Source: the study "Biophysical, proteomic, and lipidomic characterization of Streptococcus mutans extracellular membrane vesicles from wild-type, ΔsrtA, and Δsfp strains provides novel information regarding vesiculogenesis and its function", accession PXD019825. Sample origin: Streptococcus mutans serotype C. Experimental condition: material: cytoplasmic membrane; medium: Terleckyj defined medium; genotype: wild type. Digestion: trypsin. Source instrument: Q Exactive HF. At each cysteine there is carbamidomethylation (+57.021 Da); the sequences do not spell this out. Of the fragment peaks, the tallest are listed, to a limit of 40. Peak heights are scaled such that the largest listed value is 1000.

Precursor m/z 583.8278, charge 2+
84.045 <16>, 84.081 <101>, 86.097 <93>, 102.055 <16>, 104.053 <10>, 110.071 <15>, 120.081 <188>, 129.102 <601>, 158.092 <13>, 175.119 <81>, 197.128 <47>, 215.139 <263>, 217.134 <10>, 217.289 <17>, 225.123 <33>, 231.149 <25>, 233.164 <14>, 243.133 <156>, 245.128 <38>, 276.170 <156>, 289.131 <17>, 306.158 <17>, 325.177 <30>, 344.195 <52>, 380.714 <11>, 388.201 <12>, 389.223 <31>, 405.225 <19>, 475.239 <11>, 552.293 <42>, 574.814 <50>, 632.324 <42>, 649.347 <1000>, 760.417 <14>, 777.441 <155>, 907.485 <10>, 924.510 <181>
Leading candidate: ELFKPFVMR
Estimated confidence: 90%
Mods: none; Chemical formula: C56H87N13O12S; Calculated monoisotopic mass: 1165.6318 Da; Error: +7.9 ppm; Explained intensity: 80%; Bonds covered: 7 of 8; Protein match: DNA-directed RNA polymerase subunit beta' (rpoC, Q8DS47); Location: 365-373; Observed mass: 1165.641 Da; Order taken from the database: E1-L2
Explained peaks:
84.045: imm(E-H2O)
84.081: imm(K-NH3)
86.097: imm(L/I)
102.055: a1
104.053: imm(M)
120.081: imm(F)
158.092: y1-NH3
175.119: y1
215.139: a2
217.134: internal PF-CO
225.123: b2-H2O
243.133: b2
245.128: internal PF
276.170: internal FK
289.131: y2-NH3
306.158: y2
325.177: y5^2+
344.195: internal PFV
380.714: y6-NH3^2+
388.201: y3-NH3
389.223: y6^2+
405.225: y3
475.239: internal PFVM
552.293: y4
574.814: p-H2O^2+
632.324: y5-NH3
649.347: y5
760.417: y6-NH3
777.441: y6
907.485: y7-NH3
924.510: y7